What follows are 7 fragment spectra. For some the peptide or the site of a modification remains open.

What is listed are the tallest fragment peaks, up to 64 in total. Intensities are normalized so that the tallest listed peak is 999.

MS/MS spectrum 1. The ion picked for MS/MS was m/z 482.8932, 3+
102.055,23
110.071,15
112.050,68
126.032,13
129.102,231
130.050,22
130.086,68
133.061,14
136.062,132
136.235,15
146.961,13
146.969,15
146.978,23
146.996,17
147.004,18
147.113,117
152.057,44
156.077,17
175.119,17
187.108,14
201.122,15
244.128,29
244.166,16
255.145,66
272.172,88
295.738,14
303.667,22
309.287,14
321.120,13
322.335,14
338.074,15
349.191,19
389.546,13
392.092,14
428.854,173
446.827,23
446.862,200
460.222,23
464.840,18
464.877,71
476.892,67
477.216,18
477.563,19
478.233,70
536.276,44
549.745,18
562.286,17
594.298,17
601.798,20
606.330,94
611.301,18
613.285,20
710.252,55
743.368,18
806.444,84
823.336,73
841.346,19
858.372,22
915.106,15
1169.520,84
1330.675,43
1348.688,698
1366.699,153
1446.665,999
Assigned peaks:
ion	m/z
y1 +K	147.113
y3 +AM	349.191
y4 +E	478.233
y5 +K	606.330
y5^2	303.667
y7 +SI	806.444
y10^2 +STE	562.286
b5^2	321.120
b7 +SI	841.346
b9^2 +KE	549.745
b10 +A	1169.520
y1-H2O	129.102
y1-NH3	130.086
y4-H2O	460.222
b6-H2O	710.252
b7-H3PO4	743.368
b7-H2O	823.336
b10-H3PO4^2	536.276
b11-H3PO4^2	601.798
prec-H2O^3	476.892
prec-NH3^3	477.216
prec	1446.665
imm(E)	102.055
Proposed sequence: S(ph)RSTESIKEAMK
Assignment confidence: 85%
Runners-up: SRS(ph)TESIKEAMK, 10%
Cleavages seen: 7 of 11
Order not fixed by the main ion series: S1-R2, S3-E5, S6-I7

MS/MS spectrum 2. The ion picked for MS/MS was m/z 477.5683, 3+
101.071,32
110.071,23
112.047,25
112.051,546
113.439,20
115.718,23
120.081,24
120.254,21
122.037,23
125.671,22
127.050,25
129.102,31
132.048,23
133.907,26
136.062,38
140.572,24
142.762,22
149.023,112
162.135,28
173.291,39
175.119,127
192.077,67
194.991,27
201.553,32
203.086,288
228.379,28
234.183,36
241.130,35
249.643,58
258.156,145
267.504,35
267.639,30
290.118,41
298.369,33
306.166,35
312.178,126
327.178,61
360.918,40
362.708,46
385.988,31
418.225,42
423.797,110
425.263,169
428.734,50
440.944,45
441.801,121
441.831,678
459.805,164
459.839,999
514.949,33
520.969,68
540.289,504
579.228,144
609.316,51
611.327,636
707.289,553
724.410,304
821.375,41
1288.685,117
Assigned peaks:
ion	m/z
y1 +R	175.119
y2 +H	312.178
y3 +I	425.263
y4 +D	540.289
y5 +A	611.327
y5^2	306.166
y6 +L	724.410
y6^2	362.708
b2 +RT	258.156
b5 +S(ph)PG	579.228
b5^2	290.118
b6 +Q	707.289
y7-NH3^2	418.225
b2-NH3	241.130
b3-H3PO4	327.178
b6-H3PO4	609.316
imm(Q)	101.071
imm(H)	110.071
Proposed sequence: RTS(ph)PGQLADIHR
Assignment confidence: 98%
Cleavages seen: 8 of 11
Order not fixed by the main ion series: R1-T2, S3-G5

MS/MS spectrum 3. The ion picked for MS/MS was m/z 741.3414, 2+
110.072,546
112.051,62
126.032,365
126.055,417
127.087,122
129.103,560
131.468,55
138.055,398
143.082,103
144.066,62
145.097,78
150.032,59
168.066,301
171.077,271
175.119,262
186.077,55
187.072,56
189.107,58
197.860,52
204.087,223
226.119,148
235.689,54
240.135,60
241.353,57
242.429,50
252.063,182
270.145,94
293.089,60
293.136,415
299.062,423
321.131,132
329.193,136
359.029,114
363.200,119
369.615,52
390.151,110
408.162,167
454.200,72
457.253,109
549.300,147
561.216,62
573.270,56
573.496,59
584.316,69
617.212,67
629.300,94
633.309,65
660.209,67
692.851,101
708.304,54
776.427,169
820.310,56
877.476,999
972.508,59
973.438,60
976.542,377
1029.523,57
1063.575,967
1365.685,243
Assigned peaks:
ion	m/z
y1 +R	175.119
y3 +TS	363.200
y5 +SV	549.300
y7 +NL	776.427
y8 +T	877.476
y9 +V	976.542
y10 +S	1063.575
b4-H3PO4	321.131
b5-H3PO4	408.162
imm(H)	110.072
Proposed sequence: GS(ph)GHSVTNLSVTSR
Assignment confidence: 99%
Cleavages seen: 7 of 13
Order not fixed by the main ion series: G1-H4, N8-L9, S10-V11, T12-S13

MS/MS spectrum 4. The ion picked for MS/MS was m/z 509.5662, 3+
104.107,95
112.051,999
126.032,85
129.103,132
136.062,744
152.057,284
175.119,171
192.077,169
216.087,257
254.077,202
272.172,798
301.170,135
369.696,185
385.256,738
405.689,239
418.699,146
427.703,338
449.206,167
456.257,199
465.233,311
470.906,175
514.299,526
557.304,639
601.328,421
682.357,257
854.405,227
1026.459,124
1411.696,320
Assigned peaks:
ion	m/z
y1 +R	175.119
y2 +P	272.172
y3 +L	385.256
y4 +E	514.299
y5 +S	601.328
y5^2	301.170
b4	456.257
b5 +T	557.304
Proposed sequence: LRGETSS(ph)DSELPR
Assignment confidence: 60%
Runners-up: LRGETS(ph)SDSELPR, 35%

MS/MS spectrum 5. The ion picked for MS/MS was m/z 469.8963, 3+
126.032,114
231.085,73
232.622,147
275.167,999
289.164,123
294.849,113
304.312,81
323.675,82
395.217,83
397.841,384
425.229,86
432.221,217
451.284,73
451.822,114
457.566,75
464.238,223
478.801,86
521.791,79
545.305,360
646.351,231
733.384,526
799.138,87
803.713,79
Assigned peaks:
ion	m/z
y3 +QER	432.221
y4 +I	545.305
y5 +T	646.351
y5^2	323.675
y6 +S	733.384
b3 +RTH	395.217
b4-H3PO4	464.238
b4-H3PO4^2	232.622
b5-H3PO4^2	289.164
Proposed sequence: RTHS(ph)LSTIQER
Assignment confidence: 95%
Cleavages seen: 5 of 10
Order not fixed by the main ion series: R1-H3, S4-L5, Q9-R11

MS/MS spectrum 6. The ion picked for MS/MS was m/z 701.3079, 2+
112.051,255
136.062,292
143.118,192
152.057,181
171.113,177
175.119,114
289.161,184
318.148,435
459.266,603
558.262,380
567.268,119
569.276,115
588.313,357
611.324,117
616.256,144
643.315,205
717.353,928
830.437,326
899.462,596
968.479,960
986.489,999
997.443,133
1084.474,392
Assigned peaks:
ion	m/z
y1 +R	175.119
y2 +N	289.161
y4 +GL	459.266
y5 +E	588.313
y6 +E	717.353
y7 +I	830.437
y8 +S(ph)	997.443
y9 +S	1084.474
y10^2 +M(ox)	616.256
b2 +GL	171.113
b3 +M(ox)	318.148
y8-H3PO4	899.462
y9-H3PO4	986.489
y10-H3PO4^2	567.268
a2	143.118
Proposed sequence: GLM(ox)SS(ph)IEEGLNR
Assignment confidence: 99%
Cleavages seen: 9 of 11
Order not fixed by the main ion series: G1-L2, G9-L10

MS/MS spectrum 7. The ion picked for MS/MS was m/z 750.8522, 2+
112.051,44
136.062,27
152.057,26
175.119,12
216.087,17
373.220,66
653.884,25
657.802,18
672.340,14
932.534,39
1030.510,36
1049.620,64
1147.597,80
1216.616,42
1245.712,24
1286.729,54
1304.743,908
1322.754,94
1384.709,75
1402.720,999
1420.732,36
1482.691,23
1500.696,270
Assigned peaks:
ion	m/z
y1 +R	175.119
y3 +PT	373.220
y9	1147.597
y10^2 +S(ph)	657.802
y9-H3PO4	1049.620
y10-H3PO4	1216.616
b9-H3PO4	1030.510
prec	1500.696
Proposed sequence: SVS(ph)PIRQLS(ph)PTR
Assignment confidence: 90%
Cleavages seen: 4 of 11
Order not fixed by the main ion series: S1-V2, P4-S9, P10-T11

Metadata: Organism: Exaiptasia diaphana. The protein sample was treated with trypsin for digestion. The software merged each recognised isotope cluster into one peak at charge 1.